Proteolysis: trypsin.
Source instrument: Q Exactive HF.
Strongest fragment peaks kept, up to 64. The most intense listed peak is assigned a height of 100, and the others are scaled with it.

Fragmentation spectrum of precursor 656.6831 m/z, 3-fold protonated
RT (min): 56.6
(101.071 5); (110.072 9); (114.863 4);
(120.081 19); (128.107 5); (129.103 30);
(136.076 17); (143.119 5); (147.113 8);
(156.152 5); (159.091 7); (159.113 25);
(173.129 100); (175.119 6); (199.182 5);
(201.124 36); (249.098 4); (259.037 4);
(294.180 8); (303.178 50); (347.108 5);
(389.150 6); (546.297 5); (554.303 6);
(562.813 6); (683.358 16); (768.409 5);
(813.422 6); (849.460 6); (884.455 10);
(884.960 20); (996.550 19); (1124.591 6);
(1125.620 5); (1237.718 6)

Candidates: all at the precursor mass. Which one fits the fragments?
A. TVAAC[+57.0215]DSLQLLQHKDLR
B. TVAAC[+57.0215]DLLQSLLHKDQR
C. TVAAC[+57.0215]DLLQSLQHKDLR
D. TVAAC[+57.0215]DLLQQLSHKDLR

TVAAC[+57.0215]DLLQSLLHKDQR, candidate B. Ion matches (b and y): 4 for A, 10 for B, 7 for C and 7 for D.

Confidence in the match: very high
Fragment ions:
* 173.129 = a2
* 303.178 = y2
* 201.124 = b2
* 884.960 = y15²⁺ iso1
* 996.550 = y8
* 683.358 = y5
* 884.455 = y15²⁺
* 110.072 = imm(H)
* 554.303 = y9-NH3²⁺
* 813.422 = y13²⁺
* 175.119 = y1
* 562.813 = y9²⁺
* 1237.718 = y10
* 389.150 = internal-C[+57.0215]DL
* 101.071 = imm(Q)
* 546.297 = y4